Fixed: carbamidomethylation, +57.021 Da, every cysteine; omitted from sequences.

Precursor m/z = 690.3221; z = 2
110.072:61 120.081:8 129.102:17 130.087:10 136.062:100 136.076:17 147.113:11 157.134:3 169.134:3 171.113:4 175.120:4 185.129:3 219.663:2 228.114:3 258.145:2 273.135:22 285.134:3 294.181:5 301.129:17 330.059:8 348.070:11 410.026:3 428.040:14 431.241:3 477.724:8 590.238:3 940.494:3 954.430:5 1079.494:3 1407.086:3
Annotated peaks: 147.113 is y1, 294.181 is y2, 431.241 is y3, 301.129 is b2, 129.102 is y1-H2O, 130.087 is y1-NH3, 273.135 is a2, 285.134 is HF internal, 110.072 is Imm-H, 120.081 is Imm-F, 136.076 is Imm-Y
Candidate: HYDIYAGEHFK (90%)
PTMs: none; Formula: C65H86N16O18; Matched intensity: 48%; Bond coverage: 4 of 10; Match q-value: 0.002; Observed mass: 1378.630 Da; Order not fixed by the main ion series: H1-Y2, D3-E8

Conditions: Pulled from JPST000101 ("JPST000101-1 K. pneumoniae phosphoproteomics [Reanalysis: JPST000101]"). Sample: Klebsiella pneumoniae. The sample: extract: phosphopeptide enrichment. The proteins underwent trypsin digestion. The mass spectrometer was TripleTOF 5600.